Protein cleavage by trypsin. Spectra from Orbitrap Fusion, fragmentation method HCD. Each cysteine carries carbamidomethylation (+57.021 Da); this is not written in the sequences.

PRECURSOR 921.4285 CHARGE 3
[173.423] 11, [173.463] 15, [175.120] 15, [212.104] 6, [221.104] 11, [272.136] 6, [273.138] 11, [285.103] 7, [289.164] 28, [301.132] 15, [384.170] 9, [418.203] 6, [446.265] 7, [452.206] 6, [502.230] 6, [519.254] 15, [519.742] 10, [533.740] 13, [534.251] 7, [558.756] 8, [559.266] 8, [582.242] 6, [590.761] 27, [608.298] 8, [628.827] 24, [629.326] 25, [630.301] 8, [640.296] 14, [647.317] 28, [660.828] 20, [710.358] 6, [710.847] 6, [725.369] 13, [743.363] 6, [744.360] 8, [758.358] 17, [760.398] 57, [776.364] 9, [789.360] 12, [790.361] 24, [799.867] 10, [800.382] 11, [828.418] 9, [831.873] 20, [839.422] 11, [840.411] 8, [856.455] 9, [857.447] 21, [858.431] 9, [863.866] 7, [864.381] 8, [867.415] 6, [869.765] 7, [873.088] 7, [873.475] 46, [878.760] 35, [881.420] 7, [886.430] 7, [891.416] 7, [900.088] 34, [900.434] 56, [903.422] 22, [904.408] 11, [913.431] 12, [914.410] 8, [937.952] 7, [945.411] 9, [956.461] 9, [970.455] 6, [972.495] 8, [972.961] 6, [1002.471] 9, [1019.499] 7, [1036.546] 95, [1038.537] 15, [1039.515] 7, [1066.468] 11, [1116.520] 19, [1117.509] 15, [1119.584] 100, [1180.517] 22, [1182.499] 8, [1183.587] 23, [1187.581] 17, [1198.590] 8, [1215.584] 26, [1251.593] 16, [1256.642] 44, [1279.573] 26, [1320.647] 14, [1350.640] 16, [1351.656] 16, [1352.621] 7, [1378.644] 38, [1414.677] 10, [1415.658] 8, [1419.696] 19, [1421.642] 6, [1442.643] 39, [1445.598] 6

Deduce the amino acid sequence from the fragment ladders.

From precursor m/z 921.4285 and charge 3+, the neutral mass comes to 2761.264 Da.

y ions, from the C-terminus, starting at water plus a proton (19.018):
y1 175.120: +156.102 = R
y2 289.164: +114.044 = N
y3 418.203: +129.039 = E
y4 519.254: +101.051 = T
y5 647.317: +128.063 = Q
y6 760.398: +113.081 = L/I
y7 873.475: +113.077 = L/I
y8 1036.546: +163.071 = Y
y9 1183.587: +147.041 = M(+15.99)
y10 1320.647: +137.060 = H
From the last y ion to the intact peptide (MH+): 1441.62 = a gap, not read here

b ions read from the N-terminal end; the starting point is a proton (1.007):
b? 789.360: +788.353 = a gap, not read here
b? 903.422: +114.062 = N
b? 1066.468: +163.046 = Y
b? 1180.517: +114.049 = N
b? 1279.573: +99.056 = V
b? 1442.643: +163.070 = Y

Reading, N- to C-terminus: [gap 788.353]NYNVYHM[+15.9949]YLLQTENR (unresolved stretches are given as masses). I and L are not distinguished.

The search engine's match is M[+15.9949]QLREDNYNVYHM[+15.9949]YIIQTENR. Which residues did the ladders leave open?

- M[+15.9949]QLRED: calculated 788.349, observed 788.353
Its calculated mass is 2761.259 Da, and the precursor gives 2761.264.

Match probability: 0.99
Peak identities: 175.120 [y1]; 289.164 [y2]; 418.203 [y3]; 519.254 [y4]; 647.317 [y5]; 760.398 [y6]; 873.475 [y7]; 1036.546 [y8]; 1183.587 [y9]; 1320.647 [y10]; 660.828 [y10++]; 789.360 [b6]; 903.422 [b7]; 452.206 [b7++]; 1066.468 [b8]; 533.740 [b8++]; 1180.517 [b9]; 590.761 [b9++]; 1279.573 [b10]; 640.296 [b10++]; 1442.643 [b11]; 790.361 [b12++]; 863.866 [b13++]; 945.411 [b14++]; 272.136 [y2-NH3]; 502.230 [y4-NH3]; 630.301 [y5-NH3]; 743.363 [y6-NH3]; 856.455 [y7-NH3]; 1119.584 [y9-CH4SO]; 1256.642 [y10-CH4SO]; 628.827 [y10-CH4SO++]; 840.411 [y13-NH3++]; 212.104 [b2-CH4SO]; 1002.471 [b8-CH4SO]; 1116.520 [b9-CH4SO]; 582.242 [b9-NH3++]; 1215.584 [b10-CH4SO]; 1378.644 [b11-CH4SO]; 1251.593 [a10]; 629.326 [y10-CH4SO++ isotope]